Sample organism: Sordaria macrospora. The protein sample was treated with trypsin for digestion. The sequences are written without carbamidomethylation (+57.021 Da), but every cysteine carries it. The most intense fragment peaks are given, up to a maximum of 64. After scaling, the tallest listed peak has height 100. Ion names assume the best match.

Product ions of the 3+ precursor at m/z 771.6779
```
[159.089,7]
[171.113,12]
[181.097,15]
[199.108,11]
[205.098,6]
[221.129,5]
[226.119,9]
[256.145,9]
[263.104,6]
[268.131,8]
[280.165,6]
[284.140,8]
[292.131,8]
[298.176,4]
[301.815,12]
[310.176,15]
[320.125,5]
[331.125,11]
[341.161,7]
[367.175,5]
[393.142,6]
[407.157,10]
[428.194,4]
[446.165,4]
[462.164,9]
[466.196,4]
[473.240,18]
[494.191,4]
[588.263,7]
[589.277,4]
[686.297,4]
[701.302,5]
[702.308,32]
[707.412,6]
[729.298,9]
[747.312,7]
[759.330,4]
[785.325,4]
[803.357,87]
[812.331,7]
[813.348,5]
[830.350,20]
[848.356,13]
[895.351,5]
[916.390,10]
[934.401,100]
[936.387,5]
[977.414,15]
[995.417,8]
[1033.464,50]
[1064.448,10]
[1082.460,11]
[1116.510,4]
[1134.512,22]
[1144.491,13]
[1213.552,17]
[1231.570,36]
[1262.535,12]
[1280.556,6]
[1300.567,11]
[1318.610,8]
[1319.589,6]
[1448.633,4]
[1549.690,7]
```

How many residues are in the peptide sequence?
Residue count: 20.

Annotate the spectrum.
ion	m/z
y2+ +YK	310.176
y3+ +Y	473.240
y4+ +D	588.263
y5+ +N	702.308
y6+ +T	803.357
y7+ +M	934.401
y8+ +V	1033.464
y9+ +T	1134.512
y10+ +P	1231.570
y11+ +S	1318.610
b3+ +SGF	292.131
b4+ +D	407.157
b7+ +GPW	747.312
b8+ +T	848.356
b9+ +F	995.417
b10+ +S	1082.460
b12+ +PT	1280.556
y7-H2O+	916.390
y9-H2O+	1116.510
y10-H2O+	1213.552
y12-NH3+	1448.633
y13-NH3+	1549.690
b5-H2O+	446.165
b7-H2O+	729.298
b8-H2O+	830.350
b9-H2O+	977.414
b10-H2O+	1064.448
b12-H2O+	1262.535
int. PT-CO	171.113
int. PT-H2O	181.097
int. PT	199.108
int. GF	205.098
int. PW-CO	256.145
int. FD	263.104
int. PTV-H2O	280.165
int. PW	284.140
int. PTV	298.176
int. GFD	320.125
int. TND	331.125
int. GPW	341.161
int. NDY	393.142
int. MTND	462.164
int. TNDY	494.191
immonium W	159.089

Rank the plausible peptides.
SGFDGPWTFSPTVMTNDYYK
Certainty: very strong, 99%
Runners-up: nothing close

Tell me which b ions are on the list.
b3, b4, b7, b8, b9, b10 and b12.

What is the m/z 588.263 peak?
The ion observed at m/z 588.263 is y4+. It represents the last 4 residues (DYYK), charge 1+.